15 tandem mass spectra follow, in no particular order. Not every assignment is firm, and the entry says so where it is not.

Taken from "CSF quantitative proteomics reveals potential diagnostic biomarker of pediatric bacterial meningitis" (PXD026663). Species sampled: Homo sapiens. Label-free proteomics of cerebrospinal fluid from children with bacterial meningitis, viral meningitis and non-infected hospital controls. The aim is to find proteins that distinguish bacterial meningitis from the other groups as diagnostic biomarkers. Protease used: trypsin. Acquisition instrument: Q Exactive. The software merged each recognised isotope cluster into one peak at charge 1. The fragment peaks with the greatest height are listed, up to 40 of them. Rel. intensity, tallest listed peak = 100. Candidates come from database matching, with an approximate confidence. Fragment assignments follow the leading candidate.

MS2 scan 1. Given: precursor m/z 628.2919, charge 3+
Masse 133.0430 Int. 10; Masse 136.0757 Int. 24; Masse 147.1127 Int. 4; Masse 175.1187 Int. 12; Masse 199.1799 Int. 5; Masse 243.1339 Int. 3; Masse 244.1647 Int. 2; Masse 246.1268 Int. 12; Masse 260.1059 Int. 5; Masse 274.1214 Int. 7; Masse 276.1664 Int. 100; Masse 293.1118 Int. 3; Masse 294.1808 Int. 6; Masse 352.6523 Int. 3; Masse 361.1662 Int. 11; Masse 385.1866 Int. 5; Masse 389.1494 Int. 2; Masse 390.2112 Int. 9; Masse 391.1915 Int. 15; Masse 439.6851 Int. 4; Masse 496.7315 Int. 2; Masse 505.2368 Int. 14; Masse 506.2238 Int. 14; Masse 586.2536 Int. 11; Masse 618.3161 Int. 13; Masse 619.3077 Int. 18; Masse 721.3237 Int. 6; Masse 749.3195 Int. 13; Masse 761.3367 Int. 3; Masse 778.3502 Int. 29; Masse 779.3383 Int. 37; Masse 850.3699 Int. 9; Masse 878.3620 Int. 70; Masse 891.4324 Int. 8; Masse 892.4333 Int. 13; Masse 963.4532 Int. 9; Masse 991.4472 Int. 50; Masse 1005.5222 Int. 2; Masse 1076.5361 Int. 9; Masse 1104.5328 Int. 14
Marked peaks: 175.12: y1 +R | 276.17: y2 +T | 391.19: y3 +N[Deamidated] | 506.22: y4 +D | 619.31: y5 +L | 779.34: y6 +C[Carbamidomethyl] | 892.43: y7 +L | 1005.52: y8 +L | 586.25: b5 | 749.32: b6 +Y | 878.36: b7 +E | 439.69: b7^2 | 991.45: b8 +L | 1104.53: b9 +L | 761.34: y6-18 | 721.32: a6 | 850.37: a7 | 963.45: a8 | 1076.54: a9 | 243.13: internal-EL | 246.13: internal-LC[Carbamidomethyl]-28 | 274.12: internal-LC[Carbamidomethyl] | 293.11: internal-YE | 389.15: internal-C[Carbamidomethyl]LD | 133.04: imm(C(cam)) | 136.08: imm(Y)
Best hit: ADRDQYELLC[Carbamidomethyl]LDN[Deamidated]TR
Probability: 99%
Elemental formula: C77H123N23O30S | Precursor neutral mass: 1881.854 Da

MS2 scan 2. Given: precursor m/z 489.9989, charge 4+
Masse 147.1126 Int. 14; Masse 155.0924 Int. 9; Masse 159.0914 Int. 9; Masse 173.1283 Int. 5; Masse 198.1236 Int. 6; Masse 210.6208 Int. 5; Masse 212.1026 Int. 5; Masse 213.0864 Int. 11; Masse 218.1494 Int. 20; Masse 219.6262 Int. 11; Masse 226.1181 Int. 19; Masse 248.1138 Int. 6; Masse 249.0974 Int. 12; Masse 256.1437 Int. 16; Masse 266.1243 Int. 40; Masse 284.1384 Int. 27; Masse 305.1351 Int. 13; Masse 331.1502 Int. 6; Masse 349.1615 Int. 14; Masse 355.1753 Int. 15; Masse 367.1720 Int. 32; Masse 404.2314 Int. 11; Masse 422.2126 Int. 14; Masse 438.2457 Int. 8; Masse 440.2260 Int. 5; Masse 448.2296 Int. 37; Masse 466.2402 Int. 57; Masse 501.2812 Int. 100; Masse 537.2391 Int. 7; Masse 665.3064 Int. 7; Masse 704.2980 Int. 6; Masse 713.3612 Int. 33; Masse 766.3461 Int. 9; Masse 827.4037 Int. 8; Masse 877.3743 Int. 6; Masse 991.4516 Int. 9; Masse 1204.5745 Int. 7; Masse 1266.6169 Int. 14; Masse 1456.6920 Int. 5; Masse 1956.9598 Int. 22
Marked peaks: 147.11: y1 +K | 218.15: y2 +A | 404.23: y3 +W | 501.28: y4 +P | 713.36: y6 +PD | 827.40: y7 +N | 1266.62: y12 | 266.12: b2 +HQ | 367.17: b3 +T | 466.24: b4 +V | 1456.69: b14 | 248.11: b2-18 | 249.10: b2-17 | 349.16: b3-18 | 448.23: b4-18 | 438.25: a4 | 1956.96: parent | 198.12: internal-PQ-28 | 212.10: internal-NP | 213.09: internal-PD | 226.12: internal-PQ | 256.14: internal-PW-28 | 284.14: internal-PW | 355.18: internal-PWA | 537.24: internal-PQNT[Dehydrated]GG | 159.09: imm(W)
Best hit: HQTVPQNT[Dehydrated]GGKNPDPWAK
Probability: 80%
Precursor neutral mass: 1955.966 Da

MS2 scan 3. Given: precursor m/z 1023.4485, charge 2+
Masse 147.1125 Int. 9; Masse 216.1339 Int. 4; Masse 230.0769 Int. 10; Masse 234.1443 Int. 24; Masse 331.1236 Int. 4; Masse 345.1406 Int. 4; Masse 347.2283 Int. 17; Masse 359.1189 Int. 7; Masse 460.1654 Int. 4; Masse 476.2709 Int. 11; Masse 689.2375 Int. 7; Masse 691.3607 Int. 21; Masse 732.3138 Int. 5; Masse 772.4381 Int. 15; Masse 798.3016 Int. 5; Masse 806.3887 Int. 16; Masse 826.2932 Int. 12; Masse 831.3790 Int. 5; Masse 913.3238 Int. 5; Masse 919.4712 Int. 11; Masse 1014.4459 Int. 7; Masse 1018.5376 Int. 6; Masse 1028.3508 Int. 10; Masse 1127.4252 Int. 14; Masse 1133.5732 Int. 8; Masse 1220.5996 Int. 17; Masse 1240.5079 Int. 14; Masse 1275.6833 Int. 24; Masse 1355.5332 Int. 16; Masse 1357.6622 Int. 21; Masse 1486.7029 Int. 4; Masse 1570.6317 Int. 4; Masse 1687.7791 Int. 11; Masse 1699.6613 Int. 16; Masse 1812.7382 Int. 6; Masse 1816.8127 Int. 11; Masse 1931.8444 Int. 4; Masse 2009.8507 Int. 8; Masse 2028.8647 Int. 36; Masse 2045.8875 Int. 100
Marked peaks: 147.11: y1 +K | 234.14: y2 +S | 347.23: y3 +L | 476.27: y4 +E | 691.36: y6 +SQ | 806.39: y7 +D | 919.47: y8 +I | 1018.54: y9 +V | 1133.57: y10 +D | 1220.60: y11 +S | 1357.66: y12 +H | 1486.70: y13 +E | 1687.78: y15 +SN | 1816.81: y16 +E | 1931.84: y17 +D | 230.08: b2 +ND | 359.12: b3 +E | 689.24: b6 +SNE | 826.29: b7 +H | 913.32: b8 +S | 1028.35: b9 +D | 1127.43: b10 +V | 1240.51: b11 +I | 1355.53: b12 +D | 1570.63: b14 +SQ | 1699.66: b15 +E | 1812.74: b16 +L | 216.13: y2-18 | 331.12: a3 | 798.30: a7 | 1014.45: parent-18^2 | 2045.89: parent | 345.14: internal-SQE | 460.17: internal-ESNE
Best hit: NDESNEHSDVIDSQELSK
Probability: 99%
Elemental formula: C81H128N24O38 | Precursor neutral mass: 2044.882 Da

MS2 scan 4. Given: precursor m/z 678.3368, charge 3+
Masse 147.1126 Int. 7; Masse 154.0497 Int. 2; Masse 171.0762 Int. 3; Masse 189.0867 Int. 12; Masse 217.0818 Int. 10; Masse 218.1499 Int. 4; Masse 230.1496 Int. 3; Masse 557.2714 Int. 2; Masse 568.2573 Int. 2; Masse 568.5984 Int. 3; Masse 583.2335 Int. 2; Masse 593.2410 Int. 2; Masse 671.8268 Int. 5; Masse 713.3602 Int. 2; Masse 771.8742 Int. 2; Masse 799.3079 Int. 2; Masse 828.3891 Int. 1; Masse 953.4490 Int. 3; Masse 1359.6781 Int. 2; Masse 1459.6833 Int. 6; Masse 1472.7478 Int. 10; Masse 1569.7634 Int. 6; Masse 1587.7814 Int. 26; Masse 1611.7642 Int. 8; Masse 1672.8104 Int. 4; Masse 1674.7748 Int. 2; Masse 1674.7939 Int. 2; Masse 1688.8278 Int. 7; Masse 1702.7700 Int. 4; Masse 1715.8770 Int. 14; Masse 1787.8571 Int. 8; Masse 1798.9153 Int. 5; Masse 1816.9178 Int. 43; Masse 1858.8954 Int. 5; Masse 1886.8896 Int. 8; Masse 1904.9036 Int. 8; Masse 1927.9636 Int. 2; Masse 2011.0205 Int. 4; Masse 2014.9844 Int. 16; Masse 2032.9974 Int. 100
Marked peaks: 147.11: y1 +K | 218.15: y2 +A | 828.39: y7 | 1359.68: y11 | 1472.75: y12 +L | 1587.78: y13 +D | 1715.88: y14 +K | 1816.92: y15 +T | 217.08: b2 +SE | 771.87: b13^2 | 1702.77: b14 +C[Carbamidomethyl] | 1886.89: b16 +LA | 1569.76: y13-18 | 1798.92: y15-18 | 1927.96: y16-18 | 189.09: a2 | 1674.77: a14 | 1858.90: a16 | 2033.00: parent | 230.15: internal-TK
Best hit: SETKDLLFRDDTVC[Carbamidomethyl]LAK, carrying a sodium ion in place of a proton (+21.982 Da) at an undetermined site
Probability: 90%
Precursor neutral mass: 2031.989 Da

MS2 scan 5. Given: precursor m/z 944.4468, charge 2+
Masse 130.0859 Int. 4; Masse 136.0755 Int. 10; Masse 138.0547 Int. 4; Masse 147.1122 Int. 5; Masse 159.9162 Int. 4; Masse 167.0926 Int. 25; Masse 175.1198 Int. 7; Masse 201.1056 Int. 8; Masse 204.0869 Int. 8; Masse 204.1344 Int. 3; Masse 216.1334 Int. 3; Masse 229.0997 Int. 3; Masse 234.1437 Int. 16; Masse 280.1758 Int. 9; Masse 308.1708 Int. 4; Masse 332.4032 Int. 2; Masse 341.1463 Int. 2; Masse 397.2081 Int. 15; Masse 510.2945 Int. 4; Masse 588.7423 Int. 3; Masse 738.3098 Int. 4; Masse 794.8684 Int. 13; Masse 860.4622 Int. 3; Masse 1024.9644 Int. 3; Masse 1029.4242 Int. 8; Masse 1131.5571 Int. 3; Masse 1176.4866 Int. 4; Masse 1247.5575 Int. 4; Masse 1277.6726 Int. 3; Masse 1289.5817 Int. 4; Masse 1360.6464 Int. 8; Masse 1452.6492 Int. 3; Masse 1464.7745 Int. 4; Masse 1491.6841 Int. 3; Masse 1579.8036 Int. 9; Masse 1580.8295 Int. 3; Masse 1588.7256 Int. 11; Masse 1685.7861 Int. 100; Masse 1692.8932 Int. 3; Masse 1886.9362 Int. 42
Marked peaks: 147.11: y1 +K | 234.14: y2 +S | 510.29: y4 +LY | 1247.56: y11 | 1360.65: y12 +L | 1588.73: y14 +PM | 794.87: y14^2 | 1685.79: y15 +P | 397.21: b4 | 1491.68: b14 | 130.09: y1-17 | 216.13: y2-18 | 201.11: internal-PM-28 | 229.10: internal-PM | 136.08: imm(Y)
Best hit: TTPPMLDSD[Dehydrated]GSFFLYSK
Probability: 30%
Lower-ranked matches: TTPPMLD[Dehydrated]SDGSFFLYSK, probability 30%; TTPPMLDS[Dehydrated]DGSFFLYSK, probability 15%; TTPPMLDSDGS[Dehydrated]FFLYSK, probability 15%
Same sequence; the site is what is uncertain.
Precursor neutral mass: 1886.879 Da

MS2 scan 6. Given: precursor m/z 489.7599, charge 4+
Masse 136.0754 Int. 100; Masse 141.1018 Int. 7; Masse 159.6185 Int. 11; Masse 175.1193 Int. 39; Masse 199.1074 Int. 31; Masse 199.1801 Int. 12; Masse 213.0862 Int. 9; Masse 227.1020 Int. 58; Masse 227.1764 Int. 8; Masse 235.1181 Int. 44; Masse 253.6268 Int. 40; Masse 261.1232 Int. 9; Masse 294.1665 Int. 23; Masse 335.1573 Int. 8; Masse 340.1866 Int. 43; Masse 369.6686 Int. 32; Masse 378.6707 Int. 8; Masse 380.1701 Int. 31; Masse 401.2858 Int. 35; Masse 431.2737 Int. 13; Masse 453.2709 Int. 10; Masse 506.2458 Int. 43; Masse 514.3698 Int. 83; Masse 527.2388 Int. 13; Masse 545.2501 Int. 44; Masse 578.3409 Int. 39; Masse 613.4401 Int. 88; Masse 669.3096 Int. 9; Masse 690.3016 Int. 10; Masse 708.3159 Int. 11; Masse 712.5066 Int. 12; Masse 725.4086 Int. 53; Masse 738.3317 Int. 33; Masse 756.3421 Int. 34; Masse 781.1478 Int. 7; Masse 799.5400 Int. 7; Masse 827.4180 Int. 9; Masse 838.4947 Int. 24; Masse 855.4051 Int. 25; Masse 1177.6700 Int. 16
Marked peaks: 175.12: y1 +R | 431.27: y3 +AK[Carbamidomethyl] | 578.34: y4 +F | 725.41: y5 +F | 838.49: y6 +L | 1177.67: y9 +PEL | 235.12: b2 +HP | 545.25: b4 +YF | 708.32: b5 +Y | 380.17: b3-18 | 527.24: b4-18 | 690.30: b5-18 | 340.19: internal-PEL | 453.27: internal-PELL | 136.08: imm(Y)
Best hit: HPYFYAPELLFFAK[Carbamidomethyl]R
Probability: 75%
Precursor neutral mass: 1955.010 Da

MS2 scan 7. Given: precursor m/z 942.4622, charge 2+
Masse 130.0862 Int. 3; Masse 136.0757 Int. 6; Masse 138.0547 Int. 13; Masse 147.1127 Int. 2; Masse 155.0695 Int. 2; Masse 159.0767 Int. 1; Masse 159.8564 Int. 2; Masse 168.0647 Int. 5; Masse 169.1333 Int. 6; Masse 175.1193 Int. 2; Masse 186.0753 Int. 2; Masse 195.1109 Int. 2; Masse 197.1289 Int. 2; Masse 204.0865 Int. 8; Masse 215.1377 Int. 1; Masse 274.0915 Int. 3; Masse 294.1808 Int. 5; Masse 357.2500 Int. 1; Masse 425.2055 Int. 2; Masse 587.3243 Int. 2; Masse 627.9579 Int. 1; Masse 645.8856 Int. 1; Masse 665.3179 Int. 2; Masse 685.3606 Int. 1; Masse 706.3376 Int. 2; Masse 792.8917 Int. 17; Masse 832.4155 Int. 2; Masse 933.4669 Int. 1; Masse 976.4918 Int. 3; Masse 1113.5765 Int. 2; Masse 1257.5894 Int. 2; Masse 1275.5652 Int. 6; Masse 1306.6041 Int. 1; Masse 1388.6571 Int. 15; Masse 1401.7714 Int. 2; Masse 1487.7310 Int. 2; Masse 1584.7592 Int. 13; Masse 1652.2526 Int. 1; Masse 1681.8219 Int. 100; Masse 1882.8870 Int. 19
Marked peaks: 175.12: y1 +R | 685.36: y5 | 976.49: y8 +GSF | 1275.57: y11 +D[Dehydrated]SD | 1388.66: y12 +L | 1487.73: y13 +V | 1584.76: y14 +P | 792.89: y14^2 | 1681.82: y15 +P | 832.42: y15-18^2 | 933.47: parent-18^2 | 169.13: internal-PV-28 | 197.13: internal-PV | 294.18: internal-PPV | 136.08: imm(Y)
Best hit: TTPPVLD[Dehydrated]SDGSFFLYSR
Probability: 35%
Lower-ranked matches: TTPPVLDSD[Dehydrated]GSFFLYSR, probability 35%; TTPPVLDS[Dehydrated]DGSFFLYSR, probability 15%
Same sequence; the site is what is uncertain.
Precursor neutral mass: 1882.910 Da

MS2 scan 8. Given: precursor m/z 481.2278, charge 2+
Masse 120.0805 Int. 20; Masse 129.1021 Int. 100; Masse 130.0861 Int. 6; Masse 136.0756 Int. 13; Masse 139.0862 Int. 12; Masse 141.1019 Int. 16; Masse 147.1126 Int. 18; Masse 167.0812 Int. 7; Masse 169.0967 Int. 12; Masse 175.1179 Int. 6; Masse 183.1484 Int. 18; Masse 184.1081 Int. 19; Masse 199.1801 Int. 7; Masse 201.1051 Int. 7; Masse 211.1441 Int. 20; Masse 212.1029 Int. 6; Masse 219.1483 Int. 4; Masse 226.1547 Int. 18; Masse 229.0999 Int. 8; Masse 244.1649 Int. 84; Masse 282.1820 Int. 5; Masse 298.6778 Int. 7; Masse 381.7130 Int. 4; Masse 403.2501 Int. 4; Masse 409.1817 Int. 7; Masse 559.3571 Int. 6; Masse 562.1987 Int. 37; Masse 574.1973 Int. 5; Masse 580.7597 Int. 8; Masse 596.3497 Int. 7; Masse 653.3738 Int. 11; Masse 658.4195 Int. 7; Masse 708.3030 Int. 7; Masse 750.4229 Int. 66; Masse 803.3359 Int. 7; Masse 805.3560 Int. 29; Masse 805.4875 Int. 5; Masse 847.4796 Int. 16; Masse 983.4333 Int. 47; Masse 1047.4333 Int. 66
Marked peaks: 147.11: y1 +K | 244.16: y2 +P | 708.30: y6 | 805.36: y7 +P | 130.09: y1-17 | 129.10: a1 | 226.15: a2 | 562.20: internal-PMMSD
Best hit: [Carbamidomethyl]-VPMMSDPK
Probability: 90%
Elemental formula: C40H68N10O13S2 | Precursor neutral mass: 960.441 Da

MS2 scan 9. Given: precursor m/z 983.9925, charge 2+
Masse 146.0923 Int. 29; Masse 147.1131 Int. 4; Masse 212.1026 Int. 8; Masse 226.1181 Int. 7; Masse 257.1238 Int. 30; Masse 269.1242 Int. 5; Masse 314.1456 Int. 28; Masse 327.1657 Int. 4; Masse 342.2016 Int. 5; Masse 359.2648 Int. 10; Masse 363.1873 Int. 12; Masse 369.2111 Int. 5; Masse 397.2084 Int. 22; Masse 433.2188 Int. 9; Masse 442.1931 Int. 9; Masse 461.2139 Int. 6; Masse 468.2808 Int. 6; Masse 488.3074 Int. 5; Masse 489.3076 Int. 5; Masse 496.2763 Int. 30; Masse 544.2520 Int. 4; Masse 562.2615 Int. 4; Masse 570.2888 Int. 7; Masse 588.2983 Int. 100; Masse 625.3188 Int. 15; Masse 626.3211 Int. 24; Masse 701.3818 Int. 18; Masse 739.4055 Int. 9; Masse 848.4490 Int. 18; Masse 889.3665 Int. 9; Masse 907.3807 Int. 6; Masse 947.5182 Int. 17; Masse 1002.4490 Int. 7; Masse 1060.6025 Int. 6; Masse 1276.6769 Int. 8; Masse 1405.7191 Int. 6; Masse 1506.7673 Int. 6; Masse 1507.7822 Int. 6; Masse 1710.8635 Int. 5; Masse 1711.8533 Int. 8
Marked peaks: 147.11: y1 +K | 363.19: y3 +TD | 588.30: y5 +PQ | 701.38: y6 +L | 848.45: y7 +F | 947.52: y8 +V | 1060.60: y9 +I | 1276.68: y11 +DT | 1405.72: y12 +E | 1506.77: y13 +T | 1710.86: y15 +GF | 257.12: b2 +[Carbamidomethyl]-AQ | 314.15: b3 +G | 461.21: b4 +F | 562.26: b5 +T | 907.38: b8 +EDT | 570.29: y5-18 | 544.25: b5-18 | 889.37: b8-18 | 1002.45: b9-18 | 433.22: a4 | 226.12: internal-PQ | 327.17: internal-PQT | 442.19: internal-PQTD | 1507.78: y13 M+1 | 1711.85: y15 M+1
Best hit: [Carbamidomethyl]-AQGFTEDTIVFLPQTDK
Probability: 70%
Precursor neutral mass: 1965.970 Da

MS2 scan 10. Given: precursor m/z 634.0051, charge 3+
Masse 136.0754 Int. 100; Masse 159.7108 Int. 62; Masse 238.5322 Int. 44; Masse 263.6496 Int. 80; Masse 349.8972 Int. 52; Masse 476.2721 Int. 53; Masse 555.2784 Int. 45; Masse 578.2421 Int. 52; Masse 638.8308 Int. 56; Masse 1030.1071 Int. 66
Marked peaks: nothing assigned
Best hit: no confident match
Precursor neutral mass: 1898.993 Da

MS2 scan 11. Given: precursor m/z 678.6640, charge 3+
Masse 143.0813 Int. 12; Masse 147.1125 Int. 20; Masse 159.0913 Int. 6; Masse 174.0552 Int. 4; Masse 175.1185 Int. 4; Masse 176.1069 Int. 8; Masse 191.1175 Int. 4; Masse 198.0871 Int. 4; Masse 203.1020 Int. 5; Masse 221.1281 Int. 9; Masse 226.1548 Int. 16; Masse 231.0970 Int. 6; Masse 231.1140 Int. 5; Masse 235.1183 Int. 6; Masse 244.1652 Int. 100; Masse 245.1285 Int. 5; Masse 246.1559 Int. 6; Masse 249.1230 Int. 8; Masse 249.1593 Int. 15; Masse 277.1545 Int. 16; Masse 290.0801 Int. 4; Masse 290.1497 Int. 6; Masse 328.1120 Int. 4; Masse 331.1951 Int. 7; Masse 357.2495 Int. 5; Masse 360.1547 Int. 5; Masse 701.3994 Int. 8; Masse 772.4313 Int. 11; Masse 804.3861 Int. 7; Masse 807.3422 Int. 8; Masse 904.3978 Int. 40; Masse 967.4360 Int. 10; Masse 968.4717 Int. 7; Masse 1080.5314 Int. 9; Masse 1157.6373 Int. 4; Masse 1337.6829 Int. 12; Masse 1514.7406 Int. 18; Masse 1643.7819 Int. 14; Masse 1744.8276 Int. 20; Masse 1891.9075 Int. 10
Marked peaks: 147.11: y1 +K | 968.47: y9 | 967.44: b7 | 159.09: imm(W)
Best hit: EVQFNWYVDGVEVHNAK
Probability: 45%
Precursor neutral mass: 2032.970 Da

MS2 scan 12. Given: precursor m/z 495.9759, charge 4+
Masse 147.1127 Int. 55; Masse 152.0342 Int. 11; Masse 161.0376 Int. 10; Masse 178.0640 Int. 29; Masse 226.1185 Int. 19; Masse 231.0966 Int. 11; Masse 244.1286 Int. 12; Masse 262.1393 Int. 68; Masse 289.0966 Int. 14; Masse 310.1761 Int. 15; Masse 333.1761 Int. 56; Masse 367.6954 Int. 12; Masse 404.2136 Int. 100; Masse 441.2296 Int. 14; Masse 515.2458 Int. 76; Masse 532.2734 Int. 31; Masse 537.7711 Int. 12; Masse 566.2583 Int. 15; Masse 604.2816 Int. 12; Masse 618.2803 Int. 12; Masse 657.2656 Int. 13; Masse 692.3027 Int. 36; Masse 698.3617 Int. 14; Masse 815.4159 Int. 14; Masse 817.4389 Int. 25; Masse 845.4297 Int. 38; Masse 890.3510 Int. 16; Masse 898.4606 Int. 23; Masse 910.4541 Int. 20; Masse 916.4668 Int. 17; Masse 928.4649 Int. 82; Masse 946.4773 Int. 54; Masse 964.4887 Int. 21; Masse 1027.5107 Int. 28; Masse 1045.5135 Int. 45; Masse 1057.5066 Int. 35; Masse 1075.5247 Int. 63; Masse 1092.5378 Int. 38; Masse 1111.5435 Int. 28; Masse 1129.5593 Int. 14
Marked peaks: 147.11: y1 +K | 262.14: y2 +D | 333.18: y3 +A | 404.21: y4 +A | 532.27: y5 +Q | 692.30: y6 +C[Carbamidomethyl] | 1129.56: b8 | 244.13: y2-18 | 515.25: y5-17 | 367.70: b5-18^2 | 441.23: b6-18^2 | 1111.54: b8-18 | 231.10: internal-TE | 289.10: internal-C[Carbamidomethyl]Q
Best hit: RYK[Hex]AAFTEC[Carbamidomethyl]C[Carbamidomethyl]QAADK
Probability: 80%
Precursor neutral mass: 1979.874 Da

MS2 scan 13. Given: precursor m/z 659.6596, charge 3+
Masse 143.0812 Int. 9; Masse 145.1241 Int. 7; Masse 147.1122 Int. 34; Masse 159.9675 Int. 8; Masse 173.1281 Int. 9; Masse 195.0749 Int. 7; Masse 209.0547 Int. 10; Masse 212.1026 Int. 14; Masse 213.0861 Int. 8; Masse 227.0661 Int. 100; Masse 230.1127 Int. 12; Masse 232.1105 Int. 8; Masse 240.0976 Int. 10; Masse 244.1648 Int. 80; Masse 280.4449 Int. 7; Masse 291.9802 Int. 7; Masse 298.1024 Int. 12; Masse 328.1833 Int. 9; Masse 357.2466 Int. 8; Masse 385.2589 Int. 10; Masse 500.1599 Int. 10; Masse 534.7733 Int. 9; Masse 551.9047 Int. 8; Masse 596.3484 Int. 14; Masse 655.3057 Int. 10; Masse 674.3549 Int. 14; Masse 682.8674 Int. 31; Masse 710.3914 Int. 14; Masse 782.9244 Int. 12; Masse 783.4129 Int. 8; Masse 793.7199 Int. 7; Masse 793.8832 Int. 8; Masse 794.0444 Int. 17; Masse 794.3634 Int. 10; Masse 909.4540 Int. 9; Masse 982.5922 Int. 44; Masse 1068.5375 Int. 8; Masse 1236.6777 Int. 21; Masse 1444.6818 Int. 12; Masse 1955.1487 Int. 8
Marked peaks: 147.11: y1 +K | 1236.68: y11 | 682.87: y12^2 +Q | 782.92: y14^2 +SL | 227.07: b2 +EN[Ammonia-loss] | 298.10: b3 +A | 500.16: b5 +DS | 674.35: y12-17^2 | 209.05: b2-18
Best hit: EN[Ammonia-loss]ADSLQASLRPHADELK
Probability: 40%
Precursor neutral mass: 1975.957 Da

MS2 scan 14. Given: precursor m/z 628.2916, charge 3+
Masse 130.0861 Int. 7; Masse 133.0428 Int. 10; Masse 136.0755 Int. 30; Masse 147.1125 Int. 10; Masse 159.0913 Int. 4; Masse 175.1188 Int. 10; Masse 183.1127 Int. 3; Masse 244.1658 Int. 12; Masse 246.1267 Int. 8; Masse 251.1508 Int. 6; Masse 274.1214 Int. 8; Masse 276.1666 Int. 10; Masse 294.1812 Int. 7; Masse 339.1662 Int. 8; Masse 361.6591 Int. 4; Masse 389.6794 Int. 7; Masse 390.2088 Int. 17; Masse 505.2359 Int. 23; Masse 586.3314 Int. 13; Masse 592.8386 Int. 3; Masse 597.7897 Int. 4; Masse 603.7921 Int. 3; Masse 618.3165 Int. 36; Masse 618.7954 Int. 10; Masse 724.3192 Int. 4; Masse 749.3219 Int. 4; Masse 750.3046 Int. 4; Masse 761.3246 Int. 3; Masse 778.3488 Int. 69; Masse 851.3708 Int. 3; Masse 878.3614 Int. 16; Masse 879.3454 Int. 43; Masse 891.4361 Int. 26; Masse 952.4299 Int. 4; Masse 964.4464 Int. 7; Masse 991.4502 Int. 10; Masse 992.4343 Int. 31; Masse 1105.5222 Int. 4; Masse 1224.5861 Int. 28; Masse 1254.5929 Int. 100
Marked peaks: 175.12: y1 +R | 276.17: y2 +T | 390.21: y3 +N | 505.24: y4 +D | 618.32: y5 +L | 778.35: y6 +C[Carbamidomethyl] | 389.68: y6^2 | 891.44: y7 +L | 750.30: b6 | 879.35: b7 +E | 992.43: b8 +L | 1105.52: b9 +L | 761.32: y6-17 | 246.13: internal-LC[Carbamidomethyl]-28 | 274.12: internal-LC[Carbamidomethyl] | 133.04: imm(C(cam)) | 136.08: imm(Y)
Best hit: ADRDQ[Deamidated]YELLC[Carbamidomethyl]LDNTR
Probability: 85%
Lower-ranked matches: ADR[Deamidated]DQYELLC[Carbamidomethyl]LDNTR, probability 5%
Same sequence; the site is what is uncertain.
Elemental formula: C77H123N23O30S | Precursor neutral mass: 1881.853 Da

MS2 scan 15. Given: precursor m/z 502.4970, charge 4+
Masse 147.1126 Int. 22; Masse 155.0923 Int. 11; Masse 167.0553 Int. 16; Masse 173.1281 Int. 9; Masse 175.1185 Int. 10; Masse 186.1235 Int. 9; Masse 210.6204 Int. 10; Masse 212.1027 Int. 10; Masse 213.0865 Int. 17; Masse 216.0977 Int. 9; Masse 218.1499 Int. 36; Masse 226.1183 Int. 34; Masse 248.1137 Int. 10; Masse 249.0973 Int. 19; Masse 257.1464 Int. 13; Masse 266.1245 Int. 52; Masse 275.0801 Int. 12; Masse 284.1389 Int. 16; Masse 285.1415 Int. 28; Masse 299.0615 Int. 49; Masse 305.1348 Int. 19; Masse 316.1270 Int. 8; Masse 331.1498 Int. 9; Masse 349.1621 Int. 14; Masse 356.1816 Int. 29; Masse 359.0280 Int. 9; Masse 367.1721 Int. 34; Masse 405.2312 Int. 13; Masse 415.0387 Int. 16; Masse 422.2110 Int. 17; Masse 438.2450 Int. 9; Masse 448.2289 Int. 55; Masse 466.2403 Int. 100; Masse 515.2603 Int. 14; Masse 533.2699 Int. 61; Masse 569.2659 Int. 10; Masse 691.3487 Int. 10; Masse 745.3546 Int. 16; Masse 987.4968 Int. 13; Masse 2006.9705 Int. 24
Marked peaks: 147.11: y1 +K | 218.15: y2 +A | 533.27: y4 +PW[Dioxidation] | 745.35: y6 +PD | 987.50: y8 +KN | 266.12: b2 +HQ | 367.17: b3 +T | 466.24: b4 +V | 691.35: b6 +PQ | 515.26: y4-18 | 248.11: b2-18 | 249.10: b2-17 | 349.16: b3-18 | 448.23: b4-18 | 438.25: a4 | 2006.97: parent | 186.12: internal-GK | 212.10: internal-NP | 213.09: internal-PD | 216.10: internal-NT | 226.12: internal-PQ | 316.13: internal-PW[Dioxidation]
Best hit: HQTVPQNTGGKNPDPW[Dioxidation]AK
Probability: 90%
Elemental formula: C86H131N27O29 | Precursor neutral mass: 2005.959 Da